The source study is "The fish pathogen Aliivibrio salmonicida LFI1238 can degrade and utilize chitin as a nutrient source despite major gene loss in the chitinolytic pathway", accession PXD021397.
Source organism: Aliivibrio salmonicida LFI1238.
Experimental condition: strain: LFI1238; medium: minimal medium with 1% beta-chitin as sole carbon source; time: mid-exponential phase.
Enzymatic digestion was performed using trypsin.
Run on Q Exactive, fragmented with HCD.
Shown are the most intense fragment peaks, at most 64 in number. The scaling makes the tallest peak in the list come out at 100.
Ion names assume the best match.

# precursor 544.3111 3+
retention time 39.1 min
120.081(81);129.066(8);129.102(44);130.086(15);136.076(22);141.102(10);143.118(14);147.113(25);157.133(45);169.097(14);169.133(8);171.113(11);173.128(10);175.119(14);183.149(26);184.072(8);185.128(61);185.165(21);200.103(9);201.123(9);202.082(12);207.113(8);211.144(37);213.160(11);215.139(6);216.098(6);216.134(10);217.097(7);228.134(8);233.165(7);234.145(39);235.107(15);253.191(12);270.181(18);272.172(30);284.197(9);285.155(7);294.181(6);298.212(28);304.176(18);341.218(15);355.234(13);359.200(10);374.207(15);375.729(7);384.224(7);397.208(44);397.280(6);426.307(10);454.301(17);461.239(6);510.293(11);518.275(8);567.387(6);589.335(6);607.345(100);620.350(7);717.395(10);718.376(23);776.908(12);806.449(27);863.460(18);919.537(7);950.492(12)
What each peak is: 147.113 [y1 +K], 234.145 [y2 +S], 397.208 [y3 +Y], 510.293 [y4 +L], 607.345 [y5 +P], 304.176 [y5(2+)], 863.460 [y8 +GAQ], 950.492 [y9 +S], 185.128 [b2 +LA], 298.212 [b3 +I], 397.280 [b4 +V], 454.301 [b5 +G], 567.387 [b6 +L], 129.102 [y1-18], 130.086 [y1-17], 216.134 [y2-18], 589.335 [y5-18], 717.395 [y6-18], 718.376 [y6-17], 359.200 [y6-18(2+)], 157.133 [a2], 426.307 [a5], 129.066 [int(GA)], 143.118 [int(GL-28)], 171.113 [int(GL)], 183.149 [int(PL-28)], 184.072 [int(NS-18)], 185.165 [int(IV-28)], 200.103 [int(AQ)], 202.082 [int(NS)], 211.144 [int(PL)], 213.160 [int(IV)], 216.098 [int(SGA)], 228.134 [int(LN)], 270.181 [int(IVG)], 284.197 [int(AIV)], 285.155 [int(GLN)], 341.218 [int(AIVG)], 374.207 [int(PLY)], 384.224 [int(VGLN)], 461.239 [int(PLYS)], 136.076 [imm(Y)]
Shortlist:
- LAIVGLNSGAQPLYSK, 99%
Mods: none | Elemental formula: C74H123N19O22 | Calculated mass: 1629.9090 Da | Matched intensity: 72% | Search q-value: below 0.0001 | Species: Aliivibrio salmonicida | Precursor neutral mass: 1629.911 Da | Order not shown by the fragments: L1-A2, G9-Q11